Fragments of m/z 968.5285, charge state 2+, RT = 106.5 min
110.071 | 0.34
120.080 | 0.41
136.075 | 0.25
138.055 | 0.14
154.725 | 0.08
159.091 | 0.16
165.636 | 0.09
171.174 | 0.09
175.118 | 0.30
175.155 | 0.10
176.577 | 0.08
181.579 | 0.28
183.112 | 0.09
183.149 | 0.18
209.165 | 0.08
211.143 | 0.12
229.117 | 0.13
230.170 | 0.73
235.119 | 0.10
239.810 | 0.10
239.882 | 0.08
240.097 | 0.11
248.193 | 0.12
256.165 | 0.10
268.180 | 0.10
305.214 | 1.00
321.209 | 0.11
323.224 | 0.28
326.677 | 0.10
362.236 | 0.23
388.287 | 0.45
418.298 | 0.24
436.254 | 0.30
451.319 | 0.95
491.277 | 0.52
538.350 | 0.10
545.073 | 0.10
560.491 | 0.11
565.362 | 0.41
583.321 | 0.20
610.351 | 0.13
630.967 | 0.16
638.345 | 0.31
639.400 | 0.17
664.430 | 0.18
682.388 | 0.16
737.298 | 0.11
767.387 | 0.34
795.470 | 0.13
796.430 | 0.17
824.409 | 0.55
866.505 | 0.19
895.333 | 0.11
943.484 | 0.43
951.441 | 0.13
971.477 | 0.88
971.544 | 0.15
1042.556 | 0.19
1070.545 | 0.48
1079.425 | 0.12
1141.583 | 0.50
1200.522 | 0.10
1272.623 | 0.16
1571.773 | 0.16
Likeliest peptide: [+304.2071]-GEFEGFVAMVNK[+304.2071] (high, 99%)
Modifications: a TMTpro tag on the N-terminus and a TMTpro tag on K12
Calculated mass: 1935.0421 Da
Precursor error: +0.2 ppm
Bonds covered: 11 of 11
Order taken from the database: none
Assignments: tag ion (305.214), y1 (451.319), b6 (971.477), b5 (824.409), b2 (491.277), b8 (1141.583), b7 (1070.545), a6 (943.484), y2 (565.362), imm F (120.080), b4 (767.387), b3 (638.345), b1 (362.236), a7 (1042.556), y5 (866.505), y3 (664.430), b9 (1272.623), a3 (610.351), y4 (795.470)

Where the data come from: Biological source: Mus musculus. Conditions of this sample: material: chondrocytes; extract: total protein (unenriched); fraction: 09. The digestion used trypsin. Instrument: Orbitrap Fusion Lumos.